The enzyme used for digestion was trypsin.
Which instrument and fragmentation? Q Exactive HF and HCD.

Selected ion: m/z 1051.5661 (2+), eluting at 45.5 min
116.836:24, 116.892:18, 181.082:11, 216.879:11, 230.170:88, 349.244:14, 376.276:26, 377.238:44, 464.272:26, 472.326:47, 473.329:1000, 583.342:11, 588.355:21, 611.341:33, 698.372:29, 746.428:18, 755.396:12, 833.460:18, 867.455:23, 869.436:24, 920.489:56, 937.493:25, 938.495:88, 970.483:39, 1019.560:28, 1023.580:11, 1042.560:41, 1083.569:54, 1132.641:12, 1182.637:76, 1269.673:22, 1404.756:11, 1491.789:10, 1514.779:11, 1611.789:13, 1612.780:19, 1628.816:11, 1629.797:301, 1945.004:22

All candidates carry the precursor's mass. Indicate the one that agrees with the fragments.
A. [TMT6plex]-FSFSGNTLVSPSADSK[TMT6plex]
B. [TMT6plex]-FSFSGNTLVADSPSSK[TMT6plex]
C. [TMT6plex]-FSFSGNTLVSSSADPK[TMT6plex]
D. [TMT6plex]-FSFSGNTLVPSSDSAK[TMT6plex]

[TMT6plex]-FSFSGNTLVSSSADPK[TMT6plex], candidate C.

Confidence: firm
Matched peaks: 376.28 [y1+], 473.33 [y2+], 588.36 [y3+], 746.43 [y5+], 833.46 [y6+], 920.49 [y7+], 1019.56 [y8+], 1132.64 [y9+], 1404.76 [y12+], 1491.79 [y13+], 377.24 [b1+], 464.27 [b2+], 611.34 [b3+], 698.37 [b4+], 755.40 [b5+], 869.44 [b6+], 970.48 [b7+], 1083.57 [b8+], 1182.64 [b9+], 1269.67 [b10+], 1514.78 [b13+], 1629.80 [b14+], 1611.79 [b14-H2O+], 1612.78 [b14-NH3+], 349.24 [a1+], 583.34 [a3+], 1042.56 [p-H2O++], 230.17 [tag ion]